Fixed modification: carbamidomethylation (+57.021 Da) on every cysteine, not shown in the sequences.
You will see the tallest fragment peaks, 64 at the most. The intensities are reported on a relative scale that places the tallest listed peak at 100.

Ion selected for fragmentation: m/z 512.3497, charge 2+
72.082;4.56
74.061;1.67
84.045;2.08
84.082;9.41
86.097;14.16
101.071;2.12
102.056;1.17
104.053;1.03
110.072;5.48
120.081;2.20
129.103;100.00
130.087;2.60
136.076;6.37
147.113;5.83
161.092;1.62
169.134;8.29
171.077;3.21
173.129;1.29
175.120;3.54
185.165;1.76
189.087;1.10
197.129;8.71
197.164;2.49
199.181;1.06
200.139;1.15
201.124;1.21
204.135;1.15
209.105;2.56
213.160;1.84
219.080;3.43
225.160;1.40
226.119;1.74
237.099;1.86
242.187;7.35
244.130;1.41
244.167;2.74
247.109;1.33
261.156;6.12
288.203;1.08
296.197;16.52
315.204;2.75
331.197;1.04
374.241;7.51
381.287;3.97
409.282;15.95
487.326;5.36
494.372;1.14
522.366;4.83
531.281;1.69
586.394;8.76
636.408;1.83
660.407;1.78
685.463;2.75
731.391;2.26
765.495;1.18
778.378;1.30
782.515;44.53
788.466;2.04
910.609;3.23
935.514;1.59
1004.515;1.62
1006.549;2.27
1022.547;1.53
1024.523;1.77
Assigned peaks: 147.113 y1 +K | 261.156 y2 +N | 374.241 y3 +I | 487.326 y4 +I | 244.167 y4^2 | 586.394 y5 +V | 685.463 y6 +V | 782.515 y7 +P | 910.609 y8 +K | 242.187 b2 +IK | 129.103 y1-18 | 130.087 y1-17 | 244.130 y2-17 | 765.495 y7-17 | 225.160 b2-17 | 296.197 int(PVV) | 409.282 int(PVVI) | 522.366 int(PVVII) | 636.408 int(PVVIIN) | 72.082 imm. V | 84.082 imm. K-17 | 86.097 imm. L/I
Leading candidate: IKPVVIINK
ID confidence: 99%
Also possible: none
Chemical formula: C49H90N12O11; Calculated mass: 1022.6852 Da; Bonds covered: 8 of 8; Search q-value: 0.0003; Protein: Elongation factor 2 (SMACR_00852, A0A8S9A7J5); Protein positions: 153-161; Organism: Sordaria macrospora; Neutral mass: 1022.685 Da

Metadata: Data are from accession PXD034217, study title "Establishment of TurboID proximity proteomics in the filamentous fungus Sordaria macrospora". The biological source of the sample is Sordaria macrospora. Conditions of this sample: material: mycelium; medium: Sordaria Westergaard's medium with 50 nM biotin and 40 mg/L arginine; time: 4 days growth; treatment: biotin boost 10 µM, 30 min; extract: biotin affinity purification (Strep-Tactin). Proteins were subjected to digestion with trypsin. MS/MS acquired on Q Exactive HF. The peak lists were processed by MaxQuant, which moves fragments of known charge to their 1+ m/z.